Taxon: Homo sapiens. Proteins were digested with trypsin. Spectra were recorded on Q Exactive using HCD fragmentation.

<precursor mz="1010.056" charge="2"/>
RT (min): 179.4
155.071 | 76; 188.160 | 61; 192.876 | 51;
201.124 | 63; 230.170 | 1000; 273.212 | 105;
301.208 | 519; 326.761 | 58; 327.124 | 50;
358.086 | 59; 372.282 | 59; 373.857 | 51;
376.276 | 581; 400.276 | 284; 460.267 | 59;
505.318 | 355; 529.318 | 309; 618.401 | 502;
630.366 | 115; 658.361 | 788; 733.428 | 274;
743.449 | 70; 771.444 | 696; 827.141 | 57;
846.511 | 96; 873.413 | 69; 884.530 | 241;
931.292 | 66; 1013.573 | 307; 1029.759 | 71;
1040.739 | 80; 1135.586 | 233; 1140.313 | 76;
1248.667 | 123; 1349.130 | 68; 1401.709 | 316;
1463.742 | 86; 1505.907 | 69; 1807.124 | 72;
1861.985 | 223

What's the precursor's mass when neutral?
Subtract 1.00728 from the m/z and multiply the result by 2: 2018.097 Da.

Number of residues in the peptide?
13 residues.

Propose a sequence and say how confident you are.
(tmt)-AVEELLEC(cam)LDLEK(tmt), 0.99

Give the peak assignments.
| m/z | ion |
|---|---|
| 230.17 | tag ion |
| 273.21 | a1 |
| 301.21 | b1 |
| 372.28 | a2 |
| 376.28 | y1 |
| 400.28 | b2 |
| 505.32 | y2 |
| 529.32 | b3 |
| 618.40 | y3 |
| 630.37 | a4 |
| 658.36 | b4 |
| 733.43 | y4 |
| 743.45 | a5 |
| 771.44 | b5 |
| 846.51 | y5 |
| 884.53 | b6 |
| 1013.57 | b7 |
| 1135.59 | y7 |
| 1248.67 | y8 |
| 1401.71 | b10 |

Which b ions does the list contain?
b1, b2, b3, b4, b5, b6, b7 and b10.

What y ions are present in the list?
y1, y2, y3, y4, y5, y7 and y8.

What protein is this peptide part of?
Unconventional myosin-XVIIIa (MYO18A, Q92614), residues 1148 to 1160.

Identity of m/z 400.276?
The peak at m/z 400.276 is assigned to b2, which represents the first 2 residues (AV), charge 1+.